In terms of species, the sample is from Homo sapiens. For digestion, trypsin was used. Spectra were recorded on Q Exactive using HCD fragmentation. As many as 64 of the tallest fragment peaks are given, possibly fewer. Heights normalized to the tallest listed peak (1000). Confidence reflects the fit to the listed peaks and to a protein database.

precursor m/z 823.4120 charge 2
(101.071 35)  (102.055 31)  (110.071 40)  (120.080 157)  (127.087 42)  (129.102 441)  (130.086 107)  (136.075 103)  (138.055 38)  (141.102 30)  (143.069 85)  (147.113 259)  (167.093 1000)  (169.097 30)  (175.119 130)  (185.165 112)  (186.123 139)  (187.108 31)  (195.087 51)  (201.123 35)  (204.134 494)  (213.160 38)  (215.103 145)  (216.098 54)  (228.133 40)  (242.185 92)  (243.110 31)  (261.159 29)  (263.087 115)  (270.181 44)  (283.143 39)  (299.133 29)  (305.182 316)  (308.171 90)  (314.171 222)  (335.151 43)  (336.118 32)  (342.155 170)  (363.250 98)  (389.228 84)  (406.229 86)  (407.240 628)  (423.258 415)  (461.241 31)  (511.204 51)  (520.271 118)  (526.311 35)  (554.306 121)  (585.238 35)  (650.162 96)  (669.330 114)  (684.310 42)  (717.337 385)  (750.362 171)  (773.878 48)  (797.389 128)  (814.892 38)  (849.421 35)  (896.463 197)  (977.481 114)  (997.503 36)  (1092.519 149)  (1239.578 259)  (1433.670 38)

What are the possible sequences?
VLH[Carbamidomethyl]FDQVTENTTGK
Chance of being right: 90%

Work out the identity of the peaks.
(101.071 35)[imm. Q]  (102.055 31)[imm. E]  (110.071 40)[imm. H]  (120.080 157)[imm. F]  (127.087 42)[none]  (129.102 441)[y1-18]  (130.086 107)[y1-17]  (136.075 103)[none]  (138.055 38)[none]  (141.102 30)[none]  (143.069 85)[none]  (147.113 259)[y1]  (167.093 1000)[none]  (169.097 30)[none]  (175.119 130)[none]  (185.165 112)[a2]  (186.123 139)[y2-18]  (187.108 31)[y2-17]  (195.087 51)[none]  (201.123 35)[internal VT]  (204.134 494)[y2]  (213.160 38)[b2]  (215.103 145)[none]  (216.098 54)[internal NT]  (228.133 40)[internal QV]  (242.185 92)[none]  (243.110 31)[none]  (261.159 29)[none]  (263.087 115)[none]  (270.181 44)[none]  (283.143 39)[none]  (299.133 29)[none]  (305.182 316)[y3]  (308.171 90)[internal LH[Carbamidomethyl]]  (314.171 222)[none]  (335.151 43)[none]  (336.118 32)[none]  (342.155 170)[internal H[Carbamidomethyl]F]  (363.250 98)[none]  (389.228 84)[b3-18]  (406.229 86)[y4]  (407.240 628)[b3]  (423.258 415)[none]  (461.241 31)[none]  (511.204 51)[none]  (520.271 118)[y5]  (526.311 35)[a4]  (554.306 121)[b4]  (585.238 35)[internal H[Carbamidomethyl]FDQ]  (650.162 96)[none]  (669.330 114)[b5]  (684.310 42)[none]  (717.337 385)[y12(2+)]  (750.362 171)[y7]  (773.878 48)[y13(2+)]  (797.389 128)[b6]  (814.892 38)[precursor-17(2+)]  (849.421 35)[y8]  (896.463 197)[b7]  (977.481 114)[y9]  (997.503 36)[b8]  (1092.519 149)[y10]  (1239.578 259)[y11]  (1433.670 38)[y12]

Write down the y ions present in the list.
y1, y2, y3, y4, y5, y7, y8, y9, y10, y11, y12 and y13.

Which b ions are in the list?
b2, b3, b4, b5, b6, b7 and b8.